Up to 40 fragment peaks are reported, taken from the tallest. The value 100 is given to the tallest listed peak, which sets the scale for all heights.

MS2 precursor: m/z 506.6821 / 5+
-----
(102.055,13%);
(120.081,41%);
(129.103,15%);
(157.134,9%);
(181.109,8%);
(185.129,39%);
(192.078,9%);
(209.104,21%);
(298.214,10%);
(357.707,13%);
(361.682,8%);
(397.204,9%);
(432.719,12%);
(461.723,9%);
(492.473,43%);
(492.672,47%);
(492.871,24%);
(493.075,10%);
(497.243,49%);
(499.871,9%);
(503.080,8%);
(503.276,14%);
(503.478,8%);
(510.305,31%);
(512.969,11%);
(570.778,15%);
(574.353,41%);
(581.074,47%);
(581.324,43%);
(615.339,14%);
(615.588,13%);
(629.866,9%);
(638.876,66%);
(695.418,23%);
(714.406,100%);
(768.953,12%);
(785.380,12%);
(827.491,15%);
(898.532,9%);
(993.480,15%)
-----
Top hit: AHLREDAAEFLEKYRIEGILR (confidence 90%)
PTMs: none
Mass error: +9.5 ppm
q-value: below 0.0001
Observed mass: 2528.374 Da
Identified fragments:
-----
(102.055,13%) = Imm-E;
(120.081,41%) = Imm-F;
(129.103,15%) = unknown;
(157.134,9%) = unknown;
(181.109,8%) = a2;
(185.129,39%) = unknown;
(192.078,9%) = unknown;
(209.104,21%) = b2;
(298.214,10%) = unknown;
(357.707,13%) = unknown;
(361.682,8%) = b6^2+;
(397.204,9%) = b7^2+;
(432.719,12%) = b8^2+;
(461.723,9%) = unknown;
(492.473,43%) = y20^5+;
(492.672,47%) = y20^5+ isotope;
(492.871,24%) = y20^5+ 2nd isotope;
(493.075,10%) = y20^5+ 3rd isotope;
(497.243,49%) = b9^2+;
(499.871,9%) = unknown;
(503.080,8%) = parent-H2O^5+;
(503.276,14%) = parent-NH3^5+;
(503.478,8%) = parent-NH3^5+ isotope;
(510.305,31%) = y8^2+;
(512.969,11%) = y12^3+;
(570.778,15%) = b10^2+;
(574.353,41%) = y9^2+;
(581.074,47%) = unknown;
(581.324,43%) = unknown;
(615.339,14%) = unknown;
(615.588,13%) = unknown;
(629.866,9%) = y10-H2O^2+;
(638.876,66%) = y10^2+;
(695.418,23%) = y11^2+;
(714.406,100%) = unknown;
(768.953,12%) = y12^2+;
(785.380,12%) = unknown;
(827.491,15%) = unknown;
(898.532,9%) = unknown;
(993.480,15%) = b9
-----
Looks chimeric with: IAIPILDEK (2+, m/z 506.31): b2 (185.129) | b3 (298.214) | y6 (714.406) | y7 (827.491) | y8 (898.532)

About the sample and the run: The study's record names Nitratidesulfovibrio vulgaris str. Hildenborough and Methanococcus maripaludis S2. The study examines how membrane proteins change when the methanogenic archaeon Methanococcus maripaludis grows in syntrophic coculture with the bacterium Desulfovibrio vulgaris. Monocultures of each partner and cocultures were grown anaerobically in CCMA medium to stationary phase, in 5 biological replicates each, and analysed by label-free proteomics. Sample details: material: whole cells; medium: CCMA medium, anaerobic, 37 °C; time: stationary phase. The peptides result from digestion with trypsin. MS2 spectra: HCD, acquired on Orbitrap Exploris 480.